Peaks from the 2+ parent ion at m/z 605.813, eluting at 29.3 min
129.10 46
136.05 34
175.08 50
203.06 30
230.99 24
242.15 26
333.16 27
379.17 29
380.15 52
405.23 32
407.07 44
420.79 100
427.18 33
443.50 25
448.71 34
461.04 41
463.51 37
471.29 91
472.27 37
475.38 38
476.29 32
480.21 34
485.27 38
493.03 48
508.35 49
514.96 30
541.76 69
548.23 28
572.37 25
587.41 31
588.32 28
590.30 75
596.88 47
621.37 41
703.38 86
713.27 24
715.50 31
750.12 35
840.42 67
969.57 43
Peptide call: GALEHLEQTGR
Reliability: near certain, 99%
Competing matches: none
Molecular formula: C50H83N17O18
Theoretical neutral mass: 1209.6102 Da
Explained intensity: 47%
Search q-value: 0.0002
Order taken from the database: G1-A2, E7-Q8, T9-G10
Peaks accounted for: 129.10 = b2 | 175.08 = y1 | 242.15 = b3 | 333.16 = y3 | 420.79 = y7^2 | 485.27 = y8^2 | 508.35 = b5 | 541.76 = y9^2 | 572.37 = y5-H2O | 590.30 = y5 | 596.88 = p-H2O^2 | 621.37 = b6 | 703.38 = y6 | 840.42 = y7 | 969.57 = y8

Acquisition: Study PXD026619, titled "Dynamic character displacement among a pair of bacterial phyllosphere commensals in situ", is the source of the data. Species in the dataset: Rhizobium sp. Leaf68 and Sphingomonas sp. Leaf257. The protease here was trypsin. Setup: Orbitrap Fusion, HCD. Fragment masses are of low resolution, good to about 0.5 m/z.